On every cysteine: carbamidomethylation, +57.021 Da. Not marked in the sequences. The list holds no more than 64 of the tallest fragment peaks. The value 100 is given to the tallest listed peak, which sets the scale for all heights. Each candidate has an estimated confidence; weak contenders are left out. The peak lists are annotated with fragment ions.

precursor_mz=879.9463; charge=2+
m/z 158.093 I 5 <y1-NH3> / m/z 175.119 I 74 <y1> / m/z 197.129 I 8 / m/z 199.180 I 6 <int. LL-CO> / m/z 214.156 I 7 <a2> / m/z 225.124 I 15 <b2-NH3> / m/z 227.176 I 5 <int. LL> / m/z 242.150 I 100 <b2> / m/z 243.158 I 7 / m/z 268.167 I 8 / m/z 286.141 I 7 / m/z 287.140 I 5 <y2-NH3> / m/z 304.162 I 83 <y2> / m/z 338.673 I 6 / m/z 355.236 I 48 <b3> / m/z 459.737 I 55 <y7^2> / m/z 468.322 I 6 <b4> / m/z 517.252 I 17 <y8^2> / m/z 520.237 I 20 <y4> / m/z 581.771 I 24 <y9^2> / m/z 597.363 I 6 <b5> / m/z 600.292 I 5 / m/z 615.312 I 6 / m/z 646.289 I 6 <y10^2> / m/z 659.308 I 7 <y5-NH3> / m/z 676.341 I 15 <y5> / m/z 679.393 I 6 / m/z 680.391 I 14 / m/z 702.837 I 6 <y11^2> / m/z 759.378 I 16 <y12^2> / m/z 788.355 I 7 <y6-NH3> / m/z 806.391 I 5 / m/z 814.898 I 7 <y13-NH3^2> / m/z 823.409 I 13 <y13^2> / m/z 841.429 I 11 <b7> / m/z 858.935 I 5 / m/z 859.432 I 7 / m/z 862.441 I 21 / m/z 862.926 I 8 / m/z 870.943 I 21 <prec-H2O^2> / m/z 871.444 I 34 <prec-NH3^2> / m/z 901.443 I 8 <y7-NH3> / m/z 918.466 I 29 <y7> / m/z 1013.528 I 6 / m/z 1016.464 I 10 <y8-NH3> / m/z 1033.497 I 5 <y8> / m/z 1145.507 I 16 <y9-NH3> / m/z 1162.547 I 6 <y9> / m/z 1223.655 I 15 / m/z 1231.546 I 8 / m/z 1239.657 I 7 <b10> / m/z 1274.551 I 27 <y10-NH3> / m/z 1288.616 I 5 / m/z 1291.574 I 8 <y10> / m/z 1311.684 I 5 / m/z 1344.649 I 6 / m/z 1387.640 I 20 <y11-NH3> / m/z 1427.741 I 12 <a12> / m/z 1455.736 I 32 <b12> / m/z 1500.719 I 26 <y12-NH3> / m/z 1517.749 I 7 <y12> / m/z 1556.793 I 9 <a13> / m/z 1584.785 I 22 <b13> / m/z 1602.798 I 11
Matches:
* IQLLEEDLERSEER	99%
Modified residues: none | Elemental formula: C73H123N21O29 | Theoretical neutral mass: 1757.8796 Da | Precursor mass error: -0.9 ppm | Cleavages seen: 11 of 13 | Order not shown by the fragments: L8-E9, S11-E12

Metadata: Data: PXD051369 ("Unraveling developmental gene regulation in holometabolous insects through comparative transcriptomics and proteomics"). The sample was prepared from Bombyx mori. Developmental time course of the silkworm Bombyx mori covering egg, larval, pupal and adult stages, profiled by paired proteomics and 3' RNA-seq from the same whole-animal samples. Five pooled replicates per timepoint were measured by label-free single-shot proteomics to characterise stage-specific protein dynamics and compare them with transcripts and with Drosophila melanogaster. Sample conditions: material: whole animal; time: pupa, day 3 post-pupation; stage: pupa. Digestion was done with trypsin. The measurements used Orbitrap Exploris 480 as the mass spectrometer and HCD for fragmentation.